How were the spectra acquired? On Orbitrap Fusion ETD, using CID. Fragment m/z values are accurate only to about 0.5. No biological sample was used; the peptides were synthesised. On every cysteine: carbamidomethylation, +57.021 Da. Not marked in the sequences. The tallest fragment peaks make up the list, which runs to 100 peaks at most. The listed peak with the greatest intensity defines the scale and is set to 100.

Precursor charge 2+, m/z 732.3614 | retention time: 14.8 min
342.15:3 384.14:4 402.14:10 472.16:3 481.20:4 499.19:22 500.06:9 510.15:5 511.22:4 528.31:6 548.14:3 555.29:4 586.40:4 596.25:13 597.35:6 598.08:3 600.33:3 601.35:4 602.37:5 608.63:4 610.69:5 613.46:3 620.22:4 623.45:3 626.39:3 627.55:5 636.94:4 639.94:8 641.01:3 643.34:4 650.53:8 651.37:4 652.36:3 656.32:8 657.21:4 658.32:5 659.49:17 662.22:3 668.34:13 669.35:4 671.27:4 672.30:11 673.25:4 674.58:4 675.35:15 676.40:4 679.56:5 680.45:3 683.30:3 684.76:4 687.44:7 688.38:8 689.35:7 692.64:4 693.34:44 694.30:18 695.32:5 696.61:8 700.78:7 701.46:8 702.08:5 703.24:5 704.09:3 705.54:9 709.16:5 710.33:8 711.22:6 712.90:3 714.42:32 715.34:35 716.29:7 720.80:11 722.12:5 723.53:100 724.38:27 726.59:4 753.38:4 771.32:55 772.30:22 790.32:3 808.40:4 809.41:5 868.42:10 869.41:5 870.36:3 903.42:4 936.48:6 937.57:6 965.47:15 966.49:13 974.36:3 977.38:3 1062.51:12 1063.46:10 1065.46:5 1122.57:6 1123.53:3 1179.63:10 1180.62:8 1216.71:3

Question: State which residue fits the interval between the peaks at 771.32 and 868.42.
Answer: Subtraction gives 97.10, which matches the residue mass of proline (P) (97.05).

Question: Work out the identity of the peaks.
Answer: 723.53 prec-18^2+; 771.32 b9; 693.34 y7; 772.30 b9 isotope; 499.19 y5; 694.30 y7 isotope; 659.49 b15^2+; 965.47 b11; 675.35 y7-18 or y14^2+; 596.25 y6; 1062.51 b12; 868.42 b10; 1063.46 b12 isotope; 402.14 y4; 1179.63 y12; 500.06 y5 isotope; 639.94 y13^2+; 656.32 b8; 1180.62 y12 isotope; 1122.57 y11; 936.48 y9; 528.31 b7; 597.35 y6 isotope; 510.15 b7-18; 869.41 b10 isotope; 1065.46 y10; 753.38 b9-18; 808.40 y8; 384.14 y4-18; 657.21 b8 isotope; 481.20 y5-18; 790.32 y8-18; 1123.53 y11 isotope; 342.15 b5

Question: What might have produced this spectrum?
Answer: GGAVGGEKDPPPPGTQ - almost certain, 99%